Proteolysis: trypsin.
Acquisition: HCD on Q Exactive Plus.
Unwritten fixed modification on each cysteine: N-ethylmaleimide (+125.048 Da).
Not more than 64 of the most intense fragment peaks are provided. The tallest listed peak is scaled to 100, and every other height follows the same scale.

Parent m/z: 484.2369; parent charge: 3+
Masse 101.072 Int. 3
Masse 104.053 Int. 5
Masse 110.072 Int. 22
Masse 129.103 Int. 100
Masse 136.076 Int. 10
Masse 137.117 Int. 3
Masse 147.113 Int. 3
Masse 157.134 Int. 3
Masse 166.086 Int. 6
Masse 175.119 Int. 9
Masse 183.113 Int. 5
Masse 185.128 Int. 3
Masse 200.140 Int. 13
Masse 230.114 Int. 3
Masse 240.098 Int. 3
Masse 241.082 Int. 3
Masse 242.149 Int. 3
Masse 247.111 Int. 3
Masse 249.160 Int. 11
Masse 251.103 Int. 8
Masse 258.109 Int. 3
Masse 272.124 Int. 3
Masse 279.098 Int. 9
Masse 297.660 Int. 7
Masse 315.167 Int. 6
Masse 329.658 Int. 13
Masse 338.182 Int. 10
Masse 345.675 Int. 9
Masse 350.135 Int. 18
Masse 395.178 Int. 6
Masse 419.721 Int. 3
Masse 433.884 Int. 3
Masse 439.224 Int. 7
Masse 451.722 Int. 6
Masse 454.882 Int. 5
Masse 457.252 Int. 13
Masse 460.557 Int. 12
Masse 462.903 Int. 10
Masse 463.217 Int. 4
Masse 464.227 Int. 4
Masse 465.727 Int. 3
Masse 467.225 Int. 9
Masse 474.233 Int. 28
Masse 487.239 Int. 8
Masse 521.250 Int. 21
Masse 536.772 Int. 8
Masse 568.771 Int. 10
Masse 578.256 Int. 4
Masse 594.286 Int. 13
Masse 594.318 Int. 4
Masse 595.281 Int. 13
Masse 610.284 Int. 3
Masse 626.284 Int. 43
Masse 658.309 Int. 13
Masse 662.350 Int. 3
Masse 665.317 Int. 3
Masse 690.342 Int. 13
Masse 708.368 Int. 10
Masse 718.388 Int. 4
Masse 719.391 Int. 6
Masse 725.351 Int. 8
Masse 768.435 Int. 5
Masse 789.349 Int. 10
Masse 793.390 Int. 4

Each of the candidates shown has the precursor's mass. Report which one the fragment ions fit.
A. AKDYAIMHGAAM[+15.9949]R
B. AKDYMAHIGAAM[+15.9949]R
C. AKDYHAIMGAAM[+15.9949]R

A, that is, AKDYAIMHGAAM[+15.9949]R.

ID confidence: secure
Fragment ions:
  175.12 y1 +R
  464.23 y4 +AAM[+15.9949]
  521.25 y5 +G
  658.31 y6 +H
  329.66 y6 2+
  789.35 y7 +M
  395.18 y7 2+
  451.72 y8 2+ +I
  487.24 y9 2+ +A
  568.77 y10 2+ +Y
  626.28 y11 2+ +D
  460.56 y12 3+ +K
  200.14 b2 +AK
  315.17 b3 +D
  662.35 b6 +YAI
  793.39 b7 +M
  465.73 b8 2+ +H
  457.25 y5-CH4SO
  297.66 y6-CH4SO 2+
  725.35 y7-CH4SO
  419.72 y8-CH4SO 2+
  536.77 y10-CH4SO 2+
  594.29 y11-CH4SO 2+
  183.11 b2-NH3
  462.90 precursor-CH4SO 3+
  350.14 int DYA
  463.22 int DYAI
  104.05 immonium M
  110.07 immonium H
  136.08 immonium Y